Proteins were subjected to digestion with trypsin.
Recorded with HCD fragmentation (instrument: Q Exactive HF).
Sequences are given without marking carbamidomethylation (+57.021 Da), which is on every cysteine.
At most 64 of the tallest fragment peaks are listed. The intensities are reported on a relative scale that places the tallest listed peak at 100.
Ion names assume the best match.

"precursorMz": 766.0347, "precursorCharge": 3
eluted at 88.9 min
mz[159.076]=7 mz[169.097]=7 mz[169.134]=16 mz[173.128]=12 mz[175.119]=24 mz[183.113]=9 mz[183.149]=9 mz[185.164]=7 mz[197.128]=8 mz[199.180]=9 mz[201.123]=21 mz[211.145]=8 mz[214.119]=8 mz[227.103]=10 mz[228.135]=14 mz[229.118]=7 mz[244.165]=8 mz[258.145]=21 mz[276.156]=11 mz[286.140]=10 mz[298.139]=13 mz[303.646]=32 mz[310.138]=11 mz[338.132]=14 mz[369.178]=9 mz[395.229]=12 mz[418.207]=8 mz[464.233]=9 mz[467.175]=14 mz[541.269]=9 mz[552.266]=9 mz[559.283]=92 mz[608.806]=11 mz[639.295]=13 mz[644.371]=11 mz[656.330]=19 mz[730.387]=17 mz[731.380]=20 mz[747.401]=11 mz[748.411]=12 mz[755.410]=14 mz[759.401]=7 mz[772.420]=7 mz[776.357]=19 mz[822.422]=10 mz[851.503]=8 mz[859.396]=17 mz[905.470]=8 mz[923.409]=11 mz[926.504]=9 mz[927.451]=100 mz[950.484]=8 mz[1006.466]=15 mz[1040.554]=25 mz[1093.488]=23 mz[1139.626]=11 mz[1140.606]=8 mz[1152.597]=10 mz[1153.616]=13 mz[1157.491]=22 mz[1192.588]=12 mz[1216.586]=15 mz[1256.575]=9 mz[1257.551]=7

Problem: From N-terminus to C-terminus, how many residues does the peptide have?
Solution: A total of 20 residues.

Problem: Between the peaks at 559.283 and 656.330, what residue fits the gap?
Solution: Peak-to-peak difference 97.047; matches proline (P), residue mass 97.053.

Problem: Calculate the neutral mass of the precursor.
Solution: 2295.082 Da; that is (m/z − 1.00728) times 3.

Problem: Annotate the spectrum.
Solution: b9+ = 927.451 | b5+ = 559.283 | b10+ = 1040.554 | y9+ = 1157.491 | int VT = 201.123 | y2-H2O+ = 258.145 | b6+ = 656.330 | y6+ = 776.357 | y7-CH4SO+ = 859.396 | int PV-CO = 169.134 | y8-CH4SO+ = 1006.466 | b7+ = 755.410 | y5+ = 639.295 | int VT-CO = 173.128 | y2+ = 276.156 | y7+ = 923.409 | b11+ = 1139.626 | int GDI = 286.140 | int VT-H2O = 183.113 | y4+ = 552.266 | b9++ = 464.233 | int DPVG = 369.178 | b5-H2O+ = 541.269 | y10+ = 1256.575 | int PV = 197.128 | b4-NH3++ = 214.119 | int DI = 229.118

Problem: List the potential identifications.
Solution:
#1 SRVTDPVGDIVSFM[+15.9949]HSFEEK (confidence 99%)

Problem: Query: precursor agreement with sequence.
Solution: m/z calculated: 766.0353. Resulting error: -0.8 ppm.

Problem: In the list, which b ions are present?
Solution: b5, b6, b7, b9, b10 and b11.

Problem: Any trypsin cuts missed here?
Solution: Number missed: 1, directly after R2.

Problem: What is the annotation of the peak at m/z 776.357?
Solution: Assignment for m/z 776.357: y6+, i.e. the last 6 residues (HSFEEK), charge 1+.